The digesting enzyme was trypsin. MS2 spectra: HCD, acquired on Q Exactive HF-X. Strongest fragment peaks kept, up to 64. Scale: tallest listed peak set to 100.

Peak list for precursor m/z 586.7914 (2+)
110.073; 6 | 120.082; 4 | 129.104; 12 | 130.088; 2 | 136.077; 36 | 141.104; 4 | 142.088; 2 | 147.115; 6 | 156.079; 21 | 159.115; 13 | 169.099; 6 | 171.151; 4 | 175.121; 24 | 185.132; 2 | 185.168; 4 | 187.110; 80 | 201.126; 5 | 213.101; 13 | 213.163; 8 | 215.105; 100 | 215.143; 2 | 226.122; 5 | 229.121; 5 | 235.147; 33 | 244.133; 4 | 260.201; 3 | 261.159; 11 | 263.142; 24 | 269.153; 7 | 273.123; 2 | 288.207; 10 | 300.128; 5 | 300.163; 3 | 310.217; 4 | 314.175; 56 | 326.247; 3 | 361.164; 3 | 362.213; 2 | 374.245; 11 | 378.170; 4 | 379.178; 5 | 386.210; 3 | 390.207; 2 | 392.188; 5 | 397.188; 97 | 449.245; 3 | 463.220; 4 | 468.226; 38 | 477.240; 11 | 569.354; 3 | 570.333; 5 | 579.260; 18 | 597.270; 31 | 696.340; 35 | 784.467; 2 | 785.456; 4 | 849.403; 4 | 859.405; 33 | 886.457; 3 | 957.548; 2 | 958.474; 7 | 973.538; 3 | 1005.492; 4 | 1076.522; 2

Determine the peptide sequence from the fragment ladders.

Precursor m/z 586.7914, charge 2+, neutral mass 1171.568 Da.

y ions in order from the C-terminus, measured from water plus a proton (19.018):
y1 156.079: +137.061 = H
y2 213.101: +57.022 = G
y4 397.188: +184.087 = a gap that fits P + S (order open)
y5 468.226: +71.038 = A
y6 597.270: +129.044 = E
y7 696.340: +99.070 = V
y8 859.405: +163.065 = Y
y9 958.474: +99.069 = V
MH+ minus the last y ion: 214.10 = a gap that fits D + V (order open)

Stepping through the b ions from the N-terminus, beginning from a proton (1.007):
b2 215.105: +214.098 = a gap that fits D + V (order open)
b3 314.175: +99.070 = V
b4 477.240: +163.065 = Y

Sequence with mass gaps: [214.098]VYVEA[184.087]GH.

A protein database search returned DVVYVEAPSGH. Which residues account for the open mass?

Gap 214.098 -> DV (214.095)
Gap 184.087 -> PS (184.085)
Peptide mass: 1171.551 Da (calculated).

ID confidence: firm
Peak labels: b2 at 215.105 | y4 at 397.188 | a2 at 187.110 | b3 at 314.175 | y5 at 468.226 | Imm-Y at 136.077 | y7 at 696.340 | y8 at 859.405 | int(VY-CO) at 235.147 | y6 at 597.270 | int(VY) at 263.142 | y1 at 156.079 | y6-H2O at 579.260 | y2 at 213.101 | b4 at 477.240 | y9 at 958.474 | int(AP) at 169.099 | Imm-H at 110.073 | y4-H2O at 379.178 | int(YVE) at 392.188 | int(VE) at 229.121 | int(VE-CO) at 201.126 | int(AP-CO) at 141.104 | a4 at 449.245 | int(VVY) at 362.213